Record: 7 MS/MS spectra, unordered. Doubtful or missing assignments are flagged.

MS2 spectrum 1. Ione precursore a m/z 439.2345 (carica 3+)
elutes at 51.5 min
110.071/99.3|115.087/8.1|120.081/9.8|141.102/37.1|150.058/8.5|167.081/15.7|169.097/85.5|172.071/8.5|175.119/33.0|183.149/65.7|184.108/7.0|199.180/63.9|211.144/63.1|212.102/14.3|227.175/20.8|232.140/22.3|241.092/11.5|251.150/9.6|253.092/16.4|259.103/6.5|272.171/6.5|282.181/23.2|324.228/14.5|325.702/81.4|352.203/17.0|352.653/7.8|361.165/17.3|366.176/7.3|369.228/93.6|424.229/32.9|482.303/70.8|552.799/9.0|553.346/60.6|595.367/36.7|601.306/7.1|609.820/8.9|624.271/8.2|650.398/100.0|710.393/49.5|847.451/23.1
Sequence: PNGSLHDILHGR [confident, 99%]
Annotated peaks:
ion	m/z
y1	175.119
y2	232.140
y5	595.367
y6	710.393
y7	847.451
y7 2+	424.229
y10 2+	552.799
y11 2+	609.820
b2	212.102
b7 2+	361.165
y11-NH3 2+	601.306
b7-NH3 2+	352.653
a2	184.108
NGS-H2O internal	241.092
NGS internal	259.103
LHD internal	366.176
imm. H	110.071

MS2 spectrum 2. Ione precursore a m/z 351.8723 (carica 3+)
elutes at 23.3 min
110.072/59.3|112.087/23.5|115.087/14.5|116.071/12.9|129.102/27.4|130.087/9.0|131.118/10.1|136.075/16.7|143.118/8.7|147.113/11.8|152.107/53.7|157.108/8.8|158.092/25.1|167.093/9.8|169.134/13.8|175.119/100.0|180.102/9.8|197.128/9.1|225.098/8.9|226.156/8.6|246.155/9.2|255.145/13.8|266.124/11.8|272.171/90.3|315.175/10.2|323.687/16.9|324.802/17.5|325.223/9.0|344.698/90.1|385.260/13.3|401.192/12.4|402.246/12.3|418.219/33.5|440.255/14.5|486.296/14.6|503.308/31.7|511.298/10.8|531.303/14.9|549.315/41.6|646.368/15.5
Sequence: KPVDQTLPR [likely, 75%]; or none of these [unlikely, 25%]
Annotated peaks:
ion	m/z
y1	175.119
y2	272.171
y3	385.260
y4	486.296
b2	226.156
b3	325.223
b4	440.255
y1-H2O	157.108
y1-NH3	158.092
y2-NH3	255.145
imm. R-NH3	112.087

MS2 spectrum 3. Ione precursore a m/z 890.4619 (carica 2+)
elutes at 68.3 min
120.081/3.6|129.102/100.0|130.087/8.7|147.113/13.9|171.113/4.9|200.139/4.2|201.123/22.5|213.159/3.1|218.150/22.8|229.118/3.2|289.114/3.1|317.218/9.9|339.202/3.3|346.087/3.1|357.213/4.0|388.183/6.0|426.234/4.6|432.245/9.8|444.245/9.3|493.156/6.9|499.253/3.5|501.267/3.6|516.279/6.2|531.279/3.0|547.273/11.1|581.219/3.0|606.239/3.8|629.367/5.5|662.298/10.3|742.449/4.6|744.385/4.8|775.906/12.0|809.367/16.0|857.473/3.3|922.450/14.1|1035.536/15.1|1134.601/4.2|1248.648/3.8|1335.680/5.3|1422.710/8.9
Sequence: DIKSSNVLLFDDDVAK as its M+1 isotope [confident, 99%]
Annotated peaks:
ion	m/z
y1	147.113
y2	218.150
y3	317.218
y4	432.245
y5	547.273
y6	662.298
y7	809.367
y8	922.450
y9	1035.536
y10	1134.601
y11	1248.648
y12	1335.680
y13	1422.710
y14 2+	775.906
b2	229.118
b3	357.213
b4	444.245
b5	531.279
b7	744.385
b8	857.473
y1-H2O	129.102
y1-NH3	130.087
y2-H2O	200.139
b3-H2O	339.202
b4-H2O	426.234
a2	201.123
VA internal	171.113
VL internal	213.159
SSN internal	289.114
DDD internal	346.087
SSNV internal	388.183
FDDD internal	493.156
imm. F	120.081

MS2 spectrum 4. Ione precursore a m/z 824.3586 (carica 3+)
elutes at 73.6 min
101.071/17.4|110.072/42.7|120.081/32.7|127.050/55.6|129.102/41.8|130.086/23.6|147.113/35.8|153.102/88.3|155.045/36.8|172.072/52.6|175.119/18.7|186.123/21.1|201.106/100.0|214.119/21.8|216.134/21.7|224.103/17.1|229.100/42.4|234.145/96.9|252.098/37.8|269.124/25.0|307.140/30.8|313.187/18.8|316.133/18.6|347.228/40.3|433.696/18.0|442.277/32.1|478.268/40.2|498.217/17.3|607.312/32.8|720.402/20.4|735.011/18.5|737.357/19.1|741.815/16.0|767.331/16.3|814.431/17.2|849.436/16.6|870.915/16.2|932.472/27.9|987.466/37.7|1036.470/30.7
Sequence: GNPMSEQGVHEFQT(+79.97)EIEMLSK [confident, 98%]
Annotated peaks:
ion	m/z
y1	147.113
y2	234.145
y3	347.228
y4	478.268
y5	607.312
y6	720.402
y7	849.436
y19 3+	767.331
b2	172.072
b3	269.124
y1-H2O	129.102
y1-NH3	130.086
y2-H2O	216.134
y8-H3PO4	932.472
y12-H3PO4 2+	737.357
y17-H3PO4 2+	987.466
b2-NH3	155.045
b3-NH3	252.098
PM-CO internal	201.106
PM internal	229.100
PMS internal	316.133
imm. Q	101.071
imm. H	110.072
imm. F	120.081

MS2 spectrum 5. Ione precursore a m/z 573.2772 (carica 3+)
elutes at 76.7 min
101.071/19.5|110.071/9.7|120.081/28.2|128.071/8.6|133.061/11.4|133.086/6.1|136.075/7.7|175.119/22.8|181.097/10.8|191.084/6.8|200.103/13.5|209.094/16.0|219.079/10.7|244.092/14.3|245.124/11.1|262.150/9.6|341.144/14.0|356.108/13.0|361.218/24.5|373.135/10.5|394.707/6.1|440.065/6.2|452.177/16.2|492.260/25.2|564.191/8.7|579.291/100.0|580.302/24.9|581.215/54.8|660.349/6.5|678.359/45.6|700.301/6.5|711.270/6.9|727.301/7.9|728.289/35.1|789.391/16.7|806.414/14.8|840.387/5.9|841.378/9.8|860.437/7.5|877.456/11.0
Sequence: QPDQ(-17.03)EFLAQVSMVSR [possible, 50%]; or QPDQEFLAQ(-17.03)VSMVSR [unlikely, 10%]; or Q(-17.03)PDQEFLAQVSMVSR [unlikely, 10%]; or none of these [unlikely, 30%]
Too few site-determining ions to place the modification firmly.
Annotated peaks, assuming the first:
ion	m/z
y1	175.119
y2	262.150
y3	361.218
y4	492.260
y5	579.291
y6	678.359
y7	806.414
y8	877.456
b3	341.144
b4	452.177
b5	581.215
b6	728.289
b7	841.378
y2-NH3	245.124
y6-H2O	660.349
y7-NH3	789.391
y7-H2O 2+	394.707
y8-NH3	860.437
b2-NH3	209.094
b5-NH3	564.191
a1	101.071
SM-CO internal	191.084
AQ internal	200.103
SM internal	219.079
DQ(-17.03)E internal	356.108
imm. F	120.081

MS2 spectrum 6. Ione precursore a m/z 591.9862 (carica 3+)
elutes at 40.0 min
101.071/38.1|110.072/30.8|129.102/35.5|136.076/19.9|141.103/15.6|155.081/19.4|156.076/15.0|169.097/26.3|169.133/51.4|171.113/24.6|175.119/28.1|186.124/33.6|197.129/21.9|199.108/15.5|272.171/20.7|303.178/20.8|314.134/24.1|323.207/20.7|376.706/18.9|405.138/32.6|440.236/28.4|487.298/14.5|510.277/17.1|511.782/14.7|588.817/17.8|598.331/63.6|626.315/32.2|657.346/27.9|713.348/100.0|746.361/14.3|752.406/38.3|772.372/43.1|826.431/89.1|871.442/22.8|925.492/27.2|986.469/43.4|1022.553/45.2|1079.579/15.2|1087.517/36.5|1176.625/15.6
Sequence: GVK(+57.02)GAQPGPVLSWHQR [possible, 55%]; or (+57.02)-GVKGAQPGPVLSWHQR [unlikely, 15%]; or none of these [unlikely, 30%]
Too few site-determining ions to place the modification firmly.
Annotated peaks, assuming the first:
ion	m/z
y1	175.119
y2	303.178
y3	440.236
y4	626.315
y5	713.348
y6	826.431
y7	925.492
y8	1022.553
y8 2+	511.782
y9	1079.579
y10	1176.625
y10 2+	588.817
b6	598.331
b8	752.406
b8 2+	376.706
a2	129.102
PG internal	155.081
PV-CO internal	169.133
PV internal	197.129
imm. Q	101.071
imm. H	110.072

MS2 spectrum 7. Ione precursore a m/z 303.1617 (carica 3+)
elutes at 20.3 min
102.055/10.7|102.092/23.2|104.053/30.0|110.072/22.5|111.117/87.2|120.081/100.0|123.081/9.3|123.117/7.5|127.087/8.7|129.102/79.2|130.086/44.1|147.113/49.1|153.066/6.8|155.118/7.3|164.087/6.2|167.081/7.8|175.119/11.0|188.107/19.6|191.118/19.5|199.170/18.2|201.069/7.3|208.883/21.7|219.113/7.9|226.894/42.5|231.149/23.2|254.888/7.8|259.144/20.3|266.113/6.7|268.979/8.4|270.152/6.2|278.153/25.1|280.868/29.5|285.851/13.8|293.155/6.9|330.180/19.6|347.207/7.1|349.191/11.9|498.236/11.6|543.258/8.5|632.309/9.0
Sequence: KFAET(-18.01)AMK [possible, 55%]; or KFAE(-18.01)TAMK [unlikely, 35%]
Too few site-determining ions to place the modification firmly.
Annotated peaks, assuming the first:
ion	m/z
y1	147.113
y2	278.153
y3	349.191
y6	632.309
b3	347.207
y1-H2O	129.102
y1-NH3	130.086
y5-H2O	543.258
b2-NH3	259.144
b3-NH3	330.180
imm. E	102.055
imm. M	104.053
imm. F	120.081

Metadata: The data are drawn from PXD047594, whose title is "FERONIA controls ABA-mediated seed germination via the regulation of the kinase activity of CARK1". Derived from Arabidopsis thaliana. IP pull-down proteins on beads denatured in GdmCl, filter-aided trypsin digestion (10 kDa), C18 stage-tip desalting; nanoLC C18 90 min gradient on Q Exactive HF-X, positive DDA top-20 HCD. Sample conditions: material: immunoprecipitated protein; extract: immunoprecipitation, tryptic digest. The peptides result from digestion with trypsin. The data were collected using HCD fragmentation.